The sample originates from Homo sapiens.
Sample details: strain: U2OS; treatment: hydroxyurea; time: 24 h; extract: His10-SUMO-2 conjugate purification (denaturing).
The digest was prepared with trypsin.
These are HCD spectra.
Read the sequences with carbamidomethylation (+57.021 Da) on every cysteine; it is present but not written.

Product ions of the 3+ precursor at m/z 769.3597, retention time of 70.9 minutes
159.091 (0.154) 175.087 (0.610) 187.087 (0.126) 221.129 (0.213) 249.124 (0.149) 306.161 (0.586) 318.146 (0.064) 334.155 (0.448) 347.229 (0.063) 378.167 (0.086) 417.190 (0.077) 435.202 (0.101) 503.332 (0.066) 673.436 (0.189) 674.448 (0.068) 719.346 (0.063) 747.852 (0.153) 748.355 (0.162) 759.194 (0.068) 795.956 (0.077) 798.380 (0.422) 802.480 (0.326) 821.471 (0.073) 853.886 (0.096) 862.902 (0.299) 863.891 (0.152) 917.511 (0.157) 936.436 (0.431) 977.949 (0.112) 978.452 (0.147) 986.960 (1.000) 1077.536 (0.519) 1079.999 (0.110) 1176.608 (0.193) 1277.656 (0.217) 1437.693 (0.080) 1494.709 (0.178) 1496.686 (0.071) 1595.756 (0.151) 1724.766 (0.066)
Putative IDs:
#1 FWTFETGCTVCDEGLRSLK: 99%
Modified residues: only the fixed ones
Elemental formula: C101H152N26O32S2
Calculated mass: 2305.0507 Da
Intensity explained: 83%
Cleavages seen: 15 of 18
Source protein: Procollagen-lysine,2-oxoglutarate 5-dioxygenase 1 (PLOD1, Q02809)
Order not shown by the fragments: G14-L15, S17-K19
Ion assignments:
m/z 347.229: y3
m/z 503.332: y4
m/z 673.436: y6
m/z 802.480: y7
m/z 917.511: y8
m/z 1077.536: y9
m/z 1176.608: y10
m/z 1277.656: y11
m/z 1437.693: y12
m/z 719.346: y12 2+
m/z 1494.709: y13
m/z 747.852: y13 2+
m/z 1595.756: y14
m/z 798.380: y14 2+
m/z 862.902: y15 2+
m/z 936.436: y16 2+
m/z 986.960: y17 2+
m/z 1079.999: y18 2+
m/z 334.155: b2
m/z 435.202: b3
m/z 853.886: y15-H2O 2+
m/z 977.949: y17-H2O 2+
m/z 978.452: y17-NH3 2+
m/z 417.190: b3-H2O
m/z 306.161: a2
m/z 221.129: int. TF-CO
m/z 249.124: int. TF
m/z 378.167: int. TFE
m/z 159.091: immonium W
m/z 748.355: y13 2+ iso1